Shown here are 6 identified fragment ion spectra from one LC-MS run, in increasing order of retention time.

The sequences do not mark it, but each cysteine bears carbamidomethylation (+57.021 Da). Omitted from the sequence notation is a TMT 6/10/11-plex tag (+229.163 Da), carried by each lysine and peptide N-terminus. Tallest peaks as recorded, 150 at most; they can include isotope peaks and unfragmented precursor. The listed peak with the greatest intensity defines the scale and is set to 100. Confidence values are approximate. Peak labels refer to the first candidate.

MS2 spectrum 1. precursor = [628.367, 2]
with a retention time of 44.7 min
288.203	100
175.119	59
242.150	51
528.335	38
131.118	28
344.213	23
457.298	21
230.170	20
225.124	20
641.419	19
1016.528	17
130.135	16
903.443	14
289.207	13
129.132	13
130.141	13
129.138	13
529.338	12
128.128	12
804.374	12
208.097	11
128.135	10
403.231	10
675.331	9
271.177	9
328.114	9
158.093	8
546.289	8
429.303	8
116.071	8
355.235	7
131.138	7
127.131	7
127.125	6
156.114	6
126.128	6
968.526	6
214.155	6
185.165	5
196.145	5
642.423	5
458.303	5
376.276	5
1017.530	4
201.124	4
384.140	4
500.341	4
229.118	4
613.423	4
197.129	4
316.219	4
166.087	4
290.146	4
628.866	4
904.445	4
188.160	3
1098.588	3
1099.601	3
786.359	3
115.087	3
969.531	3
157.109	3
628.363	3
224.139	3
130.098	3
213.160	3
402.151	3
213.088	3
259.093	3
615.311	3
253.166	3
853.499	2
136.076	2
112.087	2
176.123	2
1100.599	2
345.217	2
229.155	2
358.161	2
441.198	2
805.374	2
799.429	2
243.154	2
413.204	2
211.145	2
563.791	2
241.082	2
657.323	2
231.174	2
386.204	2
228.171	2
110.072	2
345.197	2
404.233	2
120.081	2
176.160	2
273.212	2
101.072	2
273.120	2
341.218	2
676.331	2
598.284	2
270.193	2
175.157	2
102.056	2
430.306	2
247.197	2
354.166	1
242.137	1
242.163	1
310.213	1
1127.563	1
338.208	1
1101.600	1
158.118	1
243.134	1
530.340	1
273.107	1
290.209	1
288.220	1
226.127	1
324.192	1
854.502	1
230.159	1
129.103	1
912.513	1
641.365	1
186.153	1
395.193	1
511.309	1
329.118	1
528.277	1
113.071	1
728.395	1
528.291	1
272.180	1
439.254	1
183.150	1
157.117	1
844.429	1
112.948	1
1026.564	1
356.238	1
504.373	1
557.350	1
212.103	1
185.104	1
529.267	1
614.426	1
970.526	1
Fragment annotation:
| m/z | ion |
|---|---|
| 175.119 | y_1 |
| 288.203 | y_2 |
| 403.231 | y_3 |
| 615.311 | y_5 |
| 728.395 | y_6 |
| 799.429 | y_7 |
| 912.513 | y_8 |
| 344.213 | b_1 |
| 457.298 | b_2 |
| 528.335 | b_3 |
| 641.419 | b_4 |
| 853.499 | b_6 |
| 968.526 | b_7 |
| 157.109 | y_1-H2O |
| 158.093 | y_1-NH3 |
| 270.193 | y_2-H2O |
| 271.177 | y_2-NH3 |
| 386.204 | y_3-NH3 |
| 598.284 | y_5-NH3 |
| 511.309 | b_3-NH3 |
| 316.219 | a_1 |
| 429.303 | a_2 |
| 500.341 | a_3 |
| 613.423 | a_4 |
| 628.363 | precursor++ |
| 183.150 | int. LP-CO |
| 201.124 | int. DI-CO |
| 211.145 | int. LP |
| 213.088 | int. PD |
| 229.118 | int. DI |
| 328.114 | int. PDD |
| 441.198 | int. LPDD |
| 112.087 | R-NH3 immonium |
| 230.170 | cleaved tag |
| 126.128 | reporter ion |
| 127.125 | reporter ion |
| 127.131 | reporter ion |
| 128.128 | reporter ion |
| 128.135 | reporter ion |
| 129.132 | reporter ion |
| 129.138 | reporter ion |
| 130.135 | reporter ion |
| 130.141 | reporter ion |
| 131.138 | reporter ion |
| 176.123 | y_1 13C |
| 231.174 | cleaved tag 13C |
| 272.180 | y_2-NH3 13C |
| 289.207 | y_2 13C |
| 290.209 | y_2 13C2 |
| 329.118 | int. PDD 13C |
| 345.217 | b_1 13C |
| 404.233 | y_3 13C |
| 430.306 | a_2 13C |
| 458.303 | b_2 13C |
| 529.338 | b_3 13C |
| 530.340 | b_3 13C2 |
| 614.426 | a_4 13C |
| 628.866 | precursor++ 13C |
| 642.423 | b_4 13C |
| 854.502 | b_6 13C |
| 969.531 | b_7 13C |
| 970.526 | b_7 13C2 |
Candidate peptides:
- NLALPDDIR, probability 0.99

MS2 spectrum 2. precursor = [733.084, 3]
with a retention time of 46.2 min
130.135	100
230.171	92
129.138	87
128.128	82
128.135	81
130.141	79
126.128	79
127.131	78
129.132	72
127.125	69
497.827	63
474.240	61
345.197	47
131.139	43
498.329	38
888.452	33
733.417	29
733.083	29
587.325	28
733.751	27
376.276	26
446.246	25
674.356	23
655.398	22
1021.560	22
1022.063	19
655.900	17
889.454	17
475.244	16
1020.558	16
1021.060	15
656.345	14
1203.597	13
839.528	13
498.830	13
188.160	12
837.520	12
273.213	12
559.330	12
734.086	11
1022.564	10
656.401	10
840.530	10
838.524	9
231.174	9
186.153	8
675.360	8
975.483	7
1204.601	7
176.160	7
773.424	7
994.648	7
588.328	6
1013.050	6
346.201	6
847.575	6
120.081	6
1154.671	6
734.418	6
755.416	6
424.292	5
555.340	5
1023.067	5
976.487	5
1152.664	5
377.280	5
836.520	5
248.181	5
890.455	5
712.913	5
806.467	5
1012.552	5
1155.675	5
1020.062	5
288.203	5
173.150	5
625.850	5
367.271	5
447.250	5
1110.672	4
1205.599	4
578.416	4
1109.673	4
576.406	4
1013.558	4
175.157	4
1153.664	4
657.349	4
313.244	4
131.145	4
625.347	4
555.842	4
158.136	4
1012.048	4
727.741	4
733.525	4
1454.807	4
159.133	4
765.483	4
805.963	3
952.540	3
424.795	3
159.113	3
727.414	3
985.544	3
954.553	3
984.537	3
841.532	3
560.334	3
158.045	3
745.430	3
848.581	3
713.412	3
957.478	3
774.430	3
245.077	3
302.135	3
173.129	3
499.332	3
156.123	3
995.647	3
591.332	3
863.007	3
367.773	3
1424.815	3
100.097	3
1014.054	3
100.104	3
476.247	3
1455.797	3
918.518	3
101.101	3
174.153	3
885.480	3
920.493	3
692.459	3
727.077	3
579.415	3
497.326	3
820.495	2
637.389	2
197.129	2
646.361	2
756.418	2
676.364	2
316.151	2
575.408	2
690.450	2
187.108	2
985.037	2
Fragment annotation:
| m/z | ion |
|---|---|
| 376.276 | y_1 |
| 367.271 | y_2++ |
| 847.575 | y_3 |
| 424.292 | y_3++ |
| 994.648 | y_4 |
| 497.827 | y_4++ |
| 1109.673 | y_5 |
| 555.340 | y_5++ |
| 655.398 | y_7++ |
| 1424.815 | y_8 |
| 712.913 | y_8++ |
| 805.963 | y_10++ |
| 345.197 | b_1 |
| 474.240 | b_2 |
| 587.325 | b_3 |
| 674.356 | b_4 |
| 773.424 | b_5 |
| 888.452 | b_6 |
| 975.483 | b_7 |
| 1203.597 | b_9 |
| 918.518 | y_12-NH3++ |
| 656.345 | b_4-H2O |
| 755.416 | b_5-H2O |
| 957.478 | b_7-H2O |
| 446.246 | a_2 |
| 559.330 | a_3 |
| 646.361 | a_4 |
| 745.430 | a_5 |
| 727.077 | precursor-H2O+++ |
| 733.083 | precursor+++ |
| 159.113 | int. SV-CO |
| 187.108 | int. SV |
| 302.135 | int. SVD |
| 316.151 | int. DSL |
| 120.081 | F immonium |
| 230.171 | cleaved tag |
| 126.128 | reporter ion |
| 127.125 | reporter ion |
| 127.131 | reporter ion |
| 128.128 | reporter ion |
| 128.135 | reporter ion |
| 129.132 | reporter ion |
| 129.138 | reporter ion |
| 130.135 | reporter ion |
| 130.141 | reporter ion |
| 131.139 | reporter ion |
| 131.145 | reporter ion |
| 231.174 | cleaved tag 13C |
| 346.201 | b_1 13C |
| 367.773 | y_2++ 13C |
| 377.280 | y_1 13C |
| 424.795 | y_3++ 13C |
| 447.250 | a_2 13C |
| 475.244 | b_2 13C |
| 476.247 | b_2 13C2 |
| 498.329 | y_4++ 13C |
| 498.830 | y_4++ 13C2 |
| 499.332 | y_4++ 13C3 |
| 555.842 | y_5++ 13C |
| 560.334 | a_3 13C |
| 588.328 | b_3 13C |
| 655.900 | y_7++ 13C |
| 656.401 | y_7++ 13C2 |
| 657.349 | b_4-H2O 13C |
| 675.360 | b_4 13C |
| 676.364 | b_4 13C2 |
| 713.412 | y_8++ 13C |
| 727.414 | precursor-H2O+++ 13C |
| 733.417 | precursor+++ 13C |
| 733.751 | precursor+++ 13C2 |
| 734.086 | precursor+++ 13C3 |
| 756.418 | b_5-H2O 13C |
| 774.430 | b_5 13C |
| 806.467 | y_10++ 13C |
| 848.581 | y_3 13C |
| 889.454 | b_6 13C |
| 890.455 | b_6 13C2 |
| 976.487 | b_7 13C |
| 995.647 | y_4 13C |
| 1110.672 | y_5 13C |
| 1204.601 | b_9 13C |
| 1205.599 | b_9 13C2 |
Candidate peptides:
- DEISVDSLDFNKK, probability 0.99

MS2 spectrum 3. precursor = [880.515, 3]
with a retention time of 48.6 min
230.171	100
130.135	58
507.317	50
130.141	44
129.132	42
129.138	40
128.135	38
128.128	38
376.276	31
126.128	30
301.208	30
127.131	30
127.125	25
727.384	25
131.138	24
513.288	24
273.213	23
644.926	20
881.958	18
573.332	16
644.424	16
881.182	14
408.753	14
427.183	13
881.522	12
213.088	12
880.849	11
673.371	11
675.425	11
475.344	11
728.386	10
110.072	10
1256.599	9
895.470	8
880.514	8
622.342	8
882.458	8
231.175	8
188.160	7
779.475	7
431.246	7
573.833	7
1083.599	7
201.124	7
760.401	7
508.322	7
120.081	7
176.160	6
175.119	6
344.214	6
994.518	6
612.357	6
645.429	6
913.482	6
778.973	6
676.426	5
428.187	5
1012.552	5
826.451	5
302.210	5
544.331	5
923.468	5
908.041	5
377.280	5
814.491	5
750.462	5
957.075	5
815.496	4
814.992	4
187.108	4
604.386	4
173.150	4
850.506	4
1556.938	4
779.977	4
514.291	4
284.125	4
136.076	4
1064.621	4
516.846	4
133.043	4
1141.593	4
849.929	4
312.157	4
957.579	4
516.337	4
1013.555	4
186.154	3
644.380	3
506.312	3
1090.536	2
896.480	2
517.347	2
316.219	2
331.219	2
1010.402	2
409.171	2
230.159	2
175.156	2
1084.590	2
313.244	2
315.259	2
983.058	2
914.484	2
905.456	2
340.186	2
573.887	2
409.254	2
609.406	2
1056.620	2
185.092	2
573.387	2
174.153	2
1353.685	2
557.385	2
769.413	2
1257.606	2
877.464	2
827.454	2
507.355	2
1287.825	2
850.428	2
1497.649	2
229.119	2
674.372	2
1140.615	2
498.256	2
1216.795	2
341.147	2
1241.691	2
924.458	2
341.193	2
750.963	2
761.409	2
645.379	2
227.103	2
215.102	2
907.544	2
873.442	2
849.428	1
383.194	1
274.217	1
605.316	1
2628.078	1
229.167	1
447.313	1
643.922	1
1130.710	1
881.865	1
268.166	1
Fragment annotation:
| m/z | ion |
|---|---|
| 376.276 | y_1 |
| 475.344 | y_2 |
| 604.386 | y_3 |
| 675.425 | y_4 |
| 516.846 | y_5++ |
| 573.387 | y_6++ |
| 1216.795 | y_7 |
| 644.424 | y_8++ |
| 750.462 | y_10++ |
| 1556.938 | y_11 |
| 778.973 | y_11++ |
| 814.491 | y_12++ |
| 907.544 | y_14++ |
| 957.075 | y_15++ |
| 301.208 | b_1 |
| 513.288 | b_3 |
| 612.357 | b_4 |
| 727.384 | b_5 |
| 826.451 | b_6 |
| 913.482 | b_7 |
| 1012.552 | b_8 |
| 1140.615 | b_10 |
| 983.058 | b_16++ |
| 895.470 | b_7-H2O |
| 273.213 | a_1 |
| 880.514 | precursor+++ |
| 284.125 | int. PDA |
| 312.157 | int. PDV |
| 341.147 | int. AGPD |
| 427.183 | int. PDVD |
| 230.171 | cleaved tag |
| 126.128 | reporter ion |
| 127.125 | reporter ion |
| 127.131 | reporter ion |
| 128.128 | reporter ion |
| 128.135 | reporter ion |
| 129.132 | reporter ion |
| 129.138 | reporter ion |
| 130.135 | reporter ion |
| 130.141 | reporter ion |
| 131.138 | reporter ion |
| 231.175 | cleaved tag 13C |
| 274.217 | a_1 13C |
| 302.210 | b_1 13C |
| 377.280 | y_1 13C |
| 428.187 | int. PDVD 13C |
| 514.291 | b_3 13C |
| 517.347 | y_5++ 13C |
| 573.887 | y_6++ 13C |
| 644.926 | y_8++ 13C |
| 645.429 | y_8++ 13C2 |
| 676.426 | y_4 13C |
| 728.386 | b_5 13C |
| 750.963 | y_10++ 13C |
| 779.475 | y_11++ 13C |
| 779.977 | y_11++ 13C2 |
| 814.992 | y_12++ 13C |
| 815.496 | y_12++ 13C2 |
| 827.454 | b_6 13C |
| 880.849 | precursor+++ 13C |
| 881.182 | precursor+++ 13C2 |
| 881.522 | precursor+++ 13C3 |
| 896.480 | b_7-H2O 13C |
| 914.484 | b_7 13C |
| 957.579 | y_15++ 13C |
| 1013.555 | b_8 13C |
Candidate peptides:
- APDVDVSVAGPDAALKAEVK, probability 0.99

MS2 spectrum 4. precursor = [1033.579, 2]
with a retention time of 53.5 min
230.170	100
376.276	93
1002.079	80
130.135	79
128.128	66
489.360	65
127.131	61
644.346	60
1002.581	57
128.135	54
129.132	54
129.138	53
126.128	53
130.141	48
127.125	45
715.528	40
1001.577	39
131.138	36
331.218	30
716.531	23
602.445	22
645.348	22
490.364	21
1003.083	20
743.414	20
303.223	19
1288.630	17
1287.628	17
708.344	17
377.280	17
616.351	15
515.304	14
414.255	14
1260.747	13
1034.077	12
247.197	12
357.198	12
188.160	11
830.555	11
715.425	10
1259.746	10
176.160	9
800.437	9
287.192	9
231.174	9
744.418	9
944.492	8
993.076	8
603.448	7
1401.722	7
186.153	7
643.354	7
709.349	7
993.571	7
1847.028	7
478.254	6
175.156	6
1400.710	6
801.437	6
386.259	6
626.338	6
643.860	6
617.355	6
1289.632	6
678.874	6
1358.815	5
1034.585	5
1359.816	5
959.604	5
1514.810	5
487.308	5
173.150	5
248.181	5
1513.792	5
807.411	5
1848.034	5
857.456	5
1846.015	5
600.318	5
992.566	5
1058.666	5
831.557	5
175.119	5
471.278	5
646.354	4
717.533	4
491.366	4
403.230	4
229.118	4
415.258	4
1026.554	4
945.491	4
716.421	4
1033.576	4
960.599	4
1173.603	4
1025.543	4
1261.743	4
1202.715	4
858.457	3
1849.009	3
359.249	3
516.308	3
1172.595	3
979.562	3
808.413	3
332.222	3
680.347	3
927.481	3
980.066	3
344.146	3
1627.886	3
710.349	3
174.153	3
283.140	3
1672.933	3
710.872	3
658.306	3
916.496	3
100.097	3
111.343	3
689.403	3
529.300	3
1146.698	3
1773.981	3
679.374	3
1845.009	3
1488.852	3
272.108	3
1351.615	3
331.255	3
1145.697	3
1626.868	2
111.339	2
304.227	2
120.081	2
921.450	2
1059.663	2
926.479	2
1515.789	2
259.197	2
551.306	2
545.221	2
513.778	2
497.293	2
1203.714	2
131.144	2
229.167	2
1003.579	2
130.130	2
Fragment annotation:
| m/z | ion |
|---|---|
| 376.276 | y_1 |
| 489.360 | y_2 |
| 602.445 | y_3 |
| 715.528 | y_4 |
| 830.555 | y_5 |
| 959.604 | y_6 |
| 1058.666 | y_7 |
| 1145.697 | y_8 |
| 1202.715 | y_9 |
| 1259.746 | y_10 |
| 1358.815 | y_11 |
| 331.218 | b_1 |
| 478.254 | b_2 |
| 708.344 | b_4 |
| 807.411 | b_5 |
| 921.450 | b_7 |
| 1351.615 | b_11 |
| 359.249 | y_1-NH3 |
| 414.255 | b_2-CH4SO |
| 515.304 | b_3-CH4SO |
| 644.346 | b_4-CH4SO |
| 743.414 | b_5-CH4SO |
| 800.437 | b_6-CH4SO |
| 857.456 | b_7-CH4SO |
| 944.492 | b_8-CH4SO |
| 1172.595 | b_10-CH4SO |
| 1287.628 | b_11-CH4SO |
| 1400.710 | b_12-CH4SO |
| 1513.792 | b_13-CH4SO |
| 303.223 | a_1 |
| 551.306 | a_3 |
| 680.347 | a_4 |
| 1001.577 | precursor-CH4SO++ |
| 1033.576 | precursor++ |
| 344.146 | int. VED |
| 230.170 | cleaved tag |
| 126.128 | reporter ion |
| 127.125 | reporter ion |
| 127.131 | reporter ion |
| 128.128 | reporter ion |
| 128.135 | reporter ion |
| 129.132 | reporter ion |
| 129.138 | reporter ion |
| 130.130 | reporter ion |
| 130.135 | reporter ion |
| 130.141 | reporter ion |
| 131.138 | reporter ion |
| 131.144 | reporter ion |
| 231.174 | cleaved tag 13C |
| 304.227 | a_1 13C |
| 332.222 | b_1 13C |
| 377.280 | y_1 13C |
| 415.258 | b_2-CH4SO 13C |
| 490.364 | y_2 13C |
| 491.366 | y_2 13C2 |
| 516.308 | b_3-CH4SO 13C |
| 603.448 | y_3 13C |
| 645.348 | b_4-CH4SO 13C |
| 646.354 | b_4-CH4SO 13C2 |
| 709.349 | b_4 13C |
| 710.349 | b_4 13C2 |
| 716.531 | y_4 13C |
| 717.533 | y_4 13C2 |
| 744.418 | b_5-CH4SO 13C |
| 801.437 | b_6-CH4SO 13C |
| 808.413 | b_5 13C |
| 831.557 | y_5 13C |
| 858.457 | b_7-CH4SO 13C |
| 945.491 | b_8-CH4SO 13C |
| 960.599 | y_6 13C |
| 1002.079 | precursor-CH4SO++ 13C |
| 1002.581 | precursor-CH4SO++ 13C2 |
| 1003.083 | precursor-CH4SO++ 13C3 |
| 1059.663 | y_7 13C |
| 1146.698 | y_8 13C |
| 1173.603 | b_10-CH4SO 13C |
| 1203.714 | y_9 13C |
| 1260.747 | y_10 13C |
| 1261.743 | y_10 13C2 |
| 1288.630 | b_11-CH4SO 13C |
| 1289.632 | b_11-CH4SO 13C2 |
| 1359.816 | y_11 13C |
| 1401.722 | b_12-CH4SO 13C |
Candidate peptides:
- TM(ox)TEVGGSVEDLILK, probability 0.99

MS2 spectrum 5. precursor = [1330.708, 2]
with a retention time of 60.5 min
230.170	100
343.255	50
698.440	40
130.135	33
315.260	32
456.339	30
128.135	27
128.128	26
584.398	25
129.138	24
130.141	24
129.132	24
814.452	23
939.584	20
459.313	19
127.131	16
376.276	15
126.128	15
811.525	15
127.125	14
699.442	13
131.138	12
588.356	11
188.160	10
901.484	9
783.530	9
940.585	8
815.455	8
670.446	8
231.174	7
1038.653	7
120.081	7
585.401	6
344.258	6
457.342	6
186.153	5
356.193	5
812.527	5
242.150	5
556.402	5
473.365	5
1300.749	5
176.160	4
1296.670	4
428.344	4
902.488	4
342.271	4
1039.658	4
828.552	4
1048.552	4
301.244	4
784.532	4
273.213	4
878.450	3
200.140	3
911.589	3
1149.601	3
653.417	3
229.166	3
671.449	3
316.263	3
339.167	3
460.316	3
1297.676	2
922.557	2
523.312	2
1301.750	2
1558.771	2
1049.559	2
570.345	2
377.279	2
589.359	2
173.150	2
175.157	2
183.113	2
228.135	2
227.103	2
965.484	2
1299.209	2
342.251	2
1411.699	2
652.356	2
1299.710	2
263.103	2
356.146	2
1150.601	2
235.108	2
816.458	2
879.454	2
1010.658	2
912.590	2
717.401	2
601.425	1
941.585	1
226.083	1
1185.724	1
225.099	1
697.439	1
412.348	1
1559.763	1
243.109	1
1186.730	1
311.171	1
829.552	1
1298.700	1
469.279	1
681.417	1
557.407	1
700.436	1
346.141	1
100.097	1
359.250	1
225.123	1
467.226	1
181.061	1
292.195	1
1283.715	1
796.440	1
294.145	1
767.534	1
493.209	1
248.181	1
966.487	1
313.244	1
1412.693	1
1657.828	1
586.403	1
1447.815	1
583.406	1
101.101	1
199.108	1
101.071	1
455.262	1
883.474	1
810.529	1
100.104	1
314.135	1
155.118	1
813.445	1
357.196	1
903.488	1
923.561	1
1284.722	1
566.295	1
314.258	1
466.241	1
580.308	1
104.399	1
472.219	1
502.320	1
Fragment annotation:
| m/z | ion |
|---|---|
| 376.276 | y_1 |
| 523.312 | y_2 |
| 652.356 | y_3 |
| 878.450 | y_5 |
| 965.484 | y_6 |
| 343.255 | b_1 |
| 456.339 | b_2 |
| 584.398 | b_3 |
| 698.440 | b_4 |
| 811.525 | b_5 |
| 939.584 | b_6 |
| 1038.653 | b_7 |
| 1185.724 | b_8 |
| 1300.749 | b_9 |
| 1447.815 | b_10 |
| 359.250 | y_1-NH3 |
| 459.313 | y_2-CH4SO |
| 588.356 | y_3-CH4SO |
| 717.401 | y_4-CH4SO |
| 814.452 | y_5-CH4SO |
| 901.484 | y_6-CH4SO |
| 1048.552 | y_7-CH4SO |
| 1149.601 | y_8-CH4SO |
| 1296.670 | y_9-CH4SO |
| 1411.699 | y_10-CH4SO |
| 1558.771 | y_11-CH4SO |
| 1657.828 | y_12-CH4SO |
| 681.417 | b_4-NH3 |
| 922.557 | b_6-NH3 |
| 1283.715 | b_9-NH3 |
| 315.260 | a_1 |
| 428.344 | a_2 |
| 556.402 | a_3 |
| 670.446 | a_4 |
| 783.530 | a_5 |
| 911.589 | a_6 |
| 1010.658 | a_7 |
| 199.108 | int. PE-CO |
| 200.140 | int. NI-CO |
| 227.103 | int. PE |
| 228.135 | int. NI |
| 235.108 | int. FS |
| 242.150 | int. LQ |
| 243.109 | int. QN |
| 263.103 | int. FD |
| 314.135 | int. SPE |
| 356.146 | int. PEE |
| 356.193 | int. LQN |
| 455.262 | int. NIQV |
| 469.279 | int. LQNI |
| 101.071 | Q immonium |
| 120.081 | F immonium |
| 230.170 | cleaved tag |
| 126.128 | reporter ion |
| 127.125 | reporter ion |
| 127.131 | reporter ion |
| 128.128 | reporter ion |
| 128.135 | reporter ion |
| 129.132 | reporter ion |
| 129.138 | reporter ion |
| 130.135 | reporter ion |
| 130.141 | reporter ion |
| 131.138 | reporter ion |
| 231.174 | cleaved tag 13C |
| 316.263 | a_1 13C |
| 344.258 | b_1 13C |
| 357.196 | int. LQN 13C |
| 377.279 | y_1 13C |
| 457.342 | b_2 13C |
| 460.316 | y_2-CH4SO 13C |
| 557.407 | a_3 13C |
| 585.401 | b_3 13C |
| 586.403 | b_3 13C2 |
| 589.359 | y_3-CH4SO 13C |
| 671.449 | a_4 13C |
| 699.442 | b_4 13C |
| 784.532 | a_5 13C |
| 812.527 | b_5 13C |
| 815.455 | y_5-CH4SO 13C |
| 816.458 | y_5-CH4SO 13C2 |
| 879.454 | y_5 13C |
| 902.488 | y_6-CH4SO 13C |
| 903.488 | y_6-CH4SO 13C2 |
| 912.590 | a_6 13C |
| 923.561 | b_6-NH3 13C |
| 940.585 | b_6 13C |
| 941.585 | b_6 13C2 |
| 966.487 | y_6 13C |
| 1039.658 | b_7 13C |
| 1049.559 | y_7-CH4SO 13C |
| 1150.601 | y_8-CH4SO 13C |
| 1186.730 | b_8 13C |
| 1284.722 | b_9-NH3 13C |
| 1297.676 | y_9-CH4SO 13C |
| 1301.750 | b_9 13C |
| 1412.693 | y_10-CH4SO 13C |
| 1559.763 | y_11-CH4SO 13C |
Candidate peptides:
- ILQNIQVFDFTFSPEEM(ox)K, probability 0.99

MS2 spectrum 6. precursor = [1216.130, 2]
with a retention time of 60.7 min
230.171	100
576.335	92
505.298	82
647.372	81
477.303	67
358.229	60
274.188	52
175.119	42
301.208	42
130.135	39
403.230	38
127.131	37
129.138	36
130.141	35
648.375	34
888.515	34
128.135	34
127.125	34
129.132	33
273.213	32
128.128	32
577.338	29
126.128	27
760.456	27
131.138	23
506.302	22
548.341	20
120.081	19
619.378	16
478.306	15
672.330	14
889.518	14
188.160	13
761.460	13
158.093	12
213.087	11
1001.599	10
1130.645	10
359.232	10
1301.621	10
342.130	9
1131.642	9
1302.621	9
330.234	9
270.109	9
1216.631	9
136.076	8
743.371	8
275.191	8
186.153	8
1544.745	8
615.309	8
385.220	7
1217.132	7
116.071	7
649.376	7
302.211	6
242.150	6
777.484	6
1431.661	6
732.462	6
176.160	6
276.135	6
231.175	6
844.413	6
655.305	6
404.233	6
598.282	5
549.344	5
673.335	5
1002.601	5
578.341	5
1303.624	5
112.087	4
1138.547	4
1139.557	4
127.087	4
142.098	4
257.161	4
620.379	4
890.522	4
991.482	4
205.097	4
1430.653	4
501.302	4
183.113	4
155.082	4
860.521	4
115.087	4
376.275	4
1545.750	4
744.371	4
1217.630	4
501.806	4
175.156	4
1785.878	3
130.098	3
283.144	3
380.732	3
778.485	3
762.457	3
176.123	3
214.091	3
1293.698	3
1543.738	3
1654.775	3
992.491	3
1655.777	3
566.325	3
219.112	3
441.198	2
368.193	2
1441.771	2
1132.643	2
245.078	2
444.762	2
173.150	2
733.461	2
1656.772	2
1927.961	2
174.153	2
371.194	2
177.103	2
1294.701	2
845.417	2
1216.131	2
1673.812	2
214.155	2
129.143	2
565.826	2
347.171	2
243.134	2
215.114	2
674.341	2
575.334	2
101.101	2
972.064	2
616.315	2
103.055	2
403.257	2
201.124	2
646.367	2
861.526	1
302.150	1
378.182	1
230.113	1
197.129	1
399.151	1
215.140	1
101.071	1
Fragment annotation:
| m/z | ion |
|---|---|
| 175.119 | y_1 |
| 274.188 | y_2 |
| 403.230 | y_3 |
| 615.309 | y_5 |
| 672.330 | y_6 |
| 743.371 | y_7 |
| 844.413 | y_8 |
| 991.482 | y_9 |
| 1138.547 | y_10 |
| 1301.621 | y_11 |
| 1430.653 | y_12 |
| 1543.738 | y_13 |
| 301.208 | b_1 |
| 358.229 | b_2 |
| 505.298 | b_3 |
| 576.335 | b_4 |
| 647.372 | b_5 |
| 760.456 | b_6 |
| 888.515 | b_7 |
| 1001.599 | b_8 |
| 1130.645 | b_9 |
| 1293.698 | b_10 |
| 158.093 | y_1-NH3 |
| 257.161 | y_2-NH3 |
| 385.220 | y_3-H2O |
| 598.282 | y_5-NH3 |
| 655.305 | y_6-NH3 |
| 1654.775 | y_14-NH3 |
| 273.213 | a_1 |
| 330.234 | a_2 |
| 477.303 | a_3 |
| 548.341 | a_4 |
| 619.378 | a_5 |
| 732.462 | a_6 |
| 860.521 | a_7 |
| 1216.131 | precursor++ |
| 127.087 | int. GP-CO |
| 155.082 | int. GP |
| 177.103 | int. GF-CO |
| 205.097 | int. GF |
| 213.087 | int. PD |
| 214.155 | int. LQ-CO |
| 215.140 | int. LE-CO |
| 219.112 | int. FA |
| 230.113 | int. TAG |
| 242.150 | int. LQ |
| 243.134 | int. LE |
| 245.078 | int. DE |
| 270.109 | int. GPD |
| 276.135 | int. GFA |
| 342.130 | int. PDE |
| 347.171 | int. GFAA |
| 371.194 | int. QLE |
| 399.151 | int. GPDE |
| 441.198 | int. PDEV |
| 101.071 | Q immonium |
| 112.087 | R-NH3 immonium |
| 120.081 | F immonium |
| 136.076 | Y immonium |
| 230.171 | cleaved tag |
| 126.128 | reporter ion |
| 127.125 | reporter ion |
| 127.131 | reporter ion |
| 128.128 | reporter ion |
| 128.135 | reporter ion |
| 129.132 | reporter ion |
| 129.138 | reporter ion |
| 129.143 | reporter ion |
| 130.135 | reporter ion |
| 130.141 | reporter ion |
| 131.138 | reporter ion |
| 176.123 | y_1 13C |
| 214.091 | int. PD 13C |
| 231.175 | cleaved tag 13C |
| 275.191 | y_2 13C |
| 302.211 | b_1 13C |
| 359.232 | b_2 13C |
| 404.233 | y_3 13C |
| 478.306 | a_3 13C |
| 506.302 | b_3 13C |
| 549.344 | a_4 13C |
| 577.338 | b_4 13C |
| 578.341 | b_4 13C2 |
| 616.315 | y_5 13C |
| 620.379 | a_5 13C |
| 648.375 | b_5 13C |
| 649.376 | b_5 13C2 |
| 673.335 | y_6 13C |
| 674.341 | y_6 13C2 |
| 733.461 | a_6 13C |
| 744.371 | y_7 13C |
| 761.460 | b_6 13C |
| 762.457 | b_6 13C2 |
| 845.417 | y_8 13C |
| 861.526 | a_7 13C |
| 889.518 | b_7 13C |
| 890.522 | b_7 13C2 |
| 992.491 | y_9 13C |
| 1002.601 | b_8 13C |
| 1131.642 | b_9 13C |
| 1132.643 | b_9 13C2 |
| 1139.557 | y_10 13C |
| 1294.701 | b_10 13C |
| 1302.621 | y_11 13C |
| 1303.624 | y_11 13C2 |
| 1431.661 | y_12 13C |
| 1655.777 | y_14-NH3 13C |
| 1656.772 | y_14-NH3 13C2 |
Candidate peptides:
- AGFAALQLEYFFTAGPDEVR, probability 0.99

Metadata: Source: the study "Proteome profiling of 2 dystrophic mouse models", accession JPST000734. Derived from Mus musculus. Conditions of this sample: strain: C57BL/6 background; material: tibialis anterior muscle; health: mixed: healthy and Duchenne muscular dystrophy models; time: 80 weeks of age; multiplexed genotypes: wild type, mdx, mdx52 (3 mice each); fraction: IEF fraction 28. Proteins were cut into peptides with trypsin. Which instrument and fragmentation? Q Exactive and HCD.